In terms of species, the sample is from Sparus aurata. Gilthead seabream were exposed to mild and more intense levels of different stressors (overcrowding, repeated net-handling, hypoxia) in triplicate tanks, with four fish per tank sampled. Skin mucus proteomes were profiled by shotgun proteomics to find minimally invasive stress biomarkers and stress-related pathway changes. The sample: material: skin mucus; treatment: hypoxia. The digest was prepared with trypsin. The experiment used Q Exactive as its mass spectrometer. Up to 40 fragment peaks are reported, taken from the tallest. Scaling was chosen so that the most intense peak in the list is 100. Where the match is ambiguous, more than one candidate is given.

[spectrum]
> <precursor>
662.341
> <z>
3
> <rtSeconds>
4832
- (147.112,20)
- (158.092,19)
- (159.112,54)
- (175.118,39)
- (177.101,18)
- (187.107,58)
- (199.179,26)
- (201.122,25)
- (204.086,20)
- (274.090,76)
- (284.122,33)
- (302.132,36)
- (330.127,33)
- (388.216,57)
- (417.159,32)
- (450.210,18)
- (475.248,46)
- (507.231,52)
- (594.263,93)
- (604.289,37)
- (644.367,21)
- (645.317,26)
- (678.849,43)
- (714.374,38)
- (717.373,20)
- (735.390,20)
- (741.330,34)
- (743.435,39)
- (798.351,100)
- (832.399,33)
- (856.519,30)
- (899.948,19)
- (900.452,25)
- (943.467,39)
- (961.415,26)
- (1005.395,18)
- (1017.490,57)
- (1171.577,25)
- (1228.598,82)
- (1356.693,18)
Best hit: VSDVDIKGPEIDIESPSGK
Reliability: 99%
PTMs: none | Chemical formula: C85H141N21O33 | Calculated mass: 1984.0001 Da | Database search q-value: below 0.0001
Labelled peaks: 1228.598: y12 | 187.107: b2 | 388.216: y4 | 159.112: a2 | 475.248: y5 | 678.849: y13²⁺ | 943.467: y18²⁺ | 604.289: y6 | 302.132: b3 | 330.127: DVD internal | 832.399: y8 | 284.122: b3-H2O | 417.159: SDVD internal | 900.452: y17²⁺+i | 1171.577: y11 | 735.390: y14²⁺ | 717.373: y7 | 147.112: y1 | 899.948: y17²⁺ | 1356.693: y13